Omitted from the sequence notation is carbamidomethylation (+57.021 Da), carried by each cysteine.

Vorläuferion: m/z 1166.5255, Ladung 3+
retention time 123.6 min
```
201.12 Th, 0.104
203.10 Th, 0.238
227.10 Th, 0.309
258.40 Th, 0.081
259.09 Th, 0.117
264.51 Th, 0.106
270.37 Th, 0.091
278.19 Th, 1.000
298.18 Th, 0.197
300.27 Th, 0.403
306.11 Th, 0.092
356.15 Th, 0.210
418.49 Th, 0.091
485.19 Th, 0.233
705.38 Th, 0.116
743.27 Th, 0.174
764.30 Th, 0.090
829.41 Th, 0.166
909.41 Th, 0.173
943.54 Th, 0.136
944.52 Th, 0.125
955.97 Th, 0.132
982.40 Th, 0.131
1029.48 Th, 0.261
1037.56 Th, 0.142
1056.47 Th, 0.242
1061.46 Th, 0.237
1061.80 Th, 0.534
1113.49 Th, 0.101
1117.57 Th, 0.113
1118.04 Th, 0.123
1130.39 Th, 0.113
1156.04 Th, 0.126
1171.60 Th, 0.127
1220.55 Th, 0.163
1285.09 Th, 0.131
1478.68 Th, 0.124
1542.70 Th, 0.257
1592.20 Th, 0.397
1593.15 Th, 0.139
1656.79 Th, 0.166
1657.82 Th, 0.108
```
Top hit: TTIPEEEEEEEEAAGVVVEEELFHQQGT[Phospho]PR[Label:13C(6)] - high
Monoisotopic mass: 3496.5502 Da | Error: +1.3 ppm | Share of listed intensity explained: 50% | Bond coverage: 9 of 29 | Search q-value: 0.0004 | From protein: Lamin-B1 (LMNB1, P20700) | Protein positions: 548-577 | Species: Homo sapiens | Order taken from the database: P4-E8, E11-A14, G15-L22, H24-T28, P29-R30
Assigned peaks:
y2 278.19
y27+++ isotope 1061.80
y27-H3PO4++ 1542.70
y8 1056.47
b2 203.10
y27+++ 1061.46
PEEE internal 485.19
PEE internal 356.15
b3-H2O 298.18
PEEEEE internal 743.27
y7 909.41
y21++ 1220.55
y16++ 955.97
y22++ 1285.09
y20++ 1156.04

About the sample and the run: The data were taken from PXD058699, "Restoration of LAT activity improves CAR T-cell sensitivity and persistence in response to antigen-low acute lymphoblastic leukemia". Sample: Homo sapiens. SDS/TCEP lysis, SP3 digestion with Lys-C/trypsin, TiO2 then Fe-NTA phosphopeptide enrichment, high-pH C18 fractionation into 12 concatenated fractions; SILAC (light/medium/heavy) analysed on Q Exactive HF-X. Recorded for this sample: strain: Jurkat (CD22BBz CAR clone) co-incubated with NALM6; material: cells; time: 15 min co-incubation; extract: phosphopeptides (TiO2 and Fe-NTA enrichment); fraction: high pH fraction 5. Protease for the digest: trypsin. The instrument was Q Exactive HF-X, and the fragmentation method was HCD.